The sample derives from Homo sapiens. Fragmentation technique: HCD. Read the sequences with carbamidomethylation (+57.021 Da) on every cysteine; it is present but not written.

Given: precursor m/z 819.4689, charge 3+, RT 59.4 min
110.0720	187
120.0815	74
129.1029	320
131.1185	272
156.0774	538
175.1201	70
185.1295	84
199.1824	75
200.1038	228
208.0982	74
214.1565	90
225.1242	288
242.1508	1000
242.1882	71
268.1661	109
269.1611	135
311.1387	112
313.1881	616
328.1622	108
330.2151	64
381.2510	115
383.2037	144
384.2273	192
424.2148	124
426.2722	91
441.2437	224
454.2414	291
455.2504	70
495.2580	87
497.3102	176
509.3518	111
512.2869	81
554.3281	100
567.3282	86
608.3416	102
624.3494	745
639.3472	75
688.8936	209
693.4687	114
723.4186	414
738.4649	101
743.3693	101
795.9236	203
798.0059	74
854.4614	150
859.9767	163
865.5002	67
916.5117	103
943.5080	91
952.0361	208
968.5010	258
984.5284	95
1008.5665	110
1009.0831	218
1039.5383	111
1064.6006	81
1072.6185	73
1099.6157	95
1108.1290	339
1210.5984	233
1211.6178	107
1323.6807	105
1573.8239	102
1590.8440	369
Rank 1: IQAQLALKPGLIGNANMVGLANLH
Match confidence: 99%
Next best: n/a
PTMs: none
Chemical formula: C109H186N32O30S
Precursor error: +4.7 ppm
Backbone bonds with an ion: 19 of 23
Observed mass: 2455.385 Da
Stretches of unproven order: I1-Q2, P9-L11, G13-N14
Labelled peaks: {"242.15": "b2", "624.35": "y6", "313.19": "b3", "156.08": "y1", "723.42": "y7", "1590.84": "y16", "1108.13": "y22++", "454.24": "y4", "225.12": "b2-NH3", "968.50": "y9", "1210.60": "y12", "200.10": "int(QA)", "441.24": "b4", "952.04": "y19++", "795.92": "y16++", "384.23": "int(AQLA)", "110.07": "imm(H)", "859.98": "y17++", "854.46": "y8", "383.20": "y3", "269.16": "y2", "424.21": "b4-NH3", "381.25": "int(PGLI)", "1039.54": "y10", "1008.57": "y20++", "268.17": "int(PGL)", "328.16": "int(QAQ)", "1323.68": "y13", "916.51": "y18++", "608.34": "b6-NH3", "1573.82": "y16-NH3", "738.46": "b7", "554.33": "b5", "1099.62": "y22-NH3++", "426.27": "int(QLAL)", "943.51": "y19-NH3++", "214.16": "a2", "567.33": "y5", "185.13": "int(LA)", "1072.62": "y21++", "242.19": "int(LK)"}